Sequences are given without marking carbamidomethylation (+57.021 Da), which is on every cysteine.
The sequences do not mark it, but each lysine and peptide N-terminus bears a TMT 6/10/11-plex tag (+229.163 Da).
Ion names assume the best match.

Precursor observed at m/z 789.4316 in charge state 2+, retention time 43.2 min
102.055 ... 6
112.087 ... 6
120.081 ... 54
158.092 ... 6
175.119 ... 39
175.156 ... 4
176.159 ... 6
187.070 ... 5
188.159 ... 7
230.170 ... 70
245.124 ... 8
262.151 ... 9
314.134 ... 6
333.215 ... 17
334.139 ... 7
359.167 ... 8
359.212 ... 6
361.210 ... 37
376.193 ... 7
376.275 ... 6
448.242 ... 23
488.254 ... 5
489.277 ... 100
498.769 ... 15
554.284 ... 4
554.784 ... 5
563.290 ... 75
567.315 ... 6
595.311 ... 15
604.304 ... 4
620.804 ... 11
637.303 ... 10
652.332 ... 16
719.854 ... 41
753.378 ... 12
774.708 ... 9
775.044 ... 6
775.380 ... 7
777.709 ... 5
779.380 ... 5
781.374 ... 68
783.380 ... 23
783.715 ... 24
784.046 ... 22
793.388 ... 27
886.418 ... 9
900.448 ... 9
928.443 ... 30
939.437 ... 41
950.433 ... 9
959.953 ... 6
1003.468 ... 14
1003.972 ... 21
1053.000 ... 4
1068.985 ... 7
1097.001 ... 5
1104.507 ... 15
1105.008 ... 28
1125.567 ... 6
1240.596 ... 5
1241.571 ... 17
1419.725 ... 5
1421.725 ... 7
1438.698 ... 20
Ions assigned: whole tag at 230.17; immonium F at 120.08; y1 at 175.12; b5 at 793.39; b5-H2O at 775.38; immonium R-NH3 at 112.09; b1 at 359.21; y1-NH3 at 158.09; immonium E at 102.06; b2 at 488.25
First choice: EETFGPVAPVFR, very likely, 90%
Modifications: only the fixed ones | Molecular formula: C71[13C]4H113N16[15N]O20 | Theoretical neutral mass: 1576.8452 Da | Precursor mass error: +2.2 ppm | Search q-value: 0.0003 | Neutral mass: 1576.849 Da | Order not fixed by the main ion series: T3-G5, P6-F11

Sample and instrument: The biological material was derived from Oceanidesulfovibrio marinus. Sample conditions: run type: fraction series; strain: CS1; material: cells. Cleavage enzyme: trypsin. Spectra were acquired by HCD fragmentation; the instrument was Q Exactive Plus.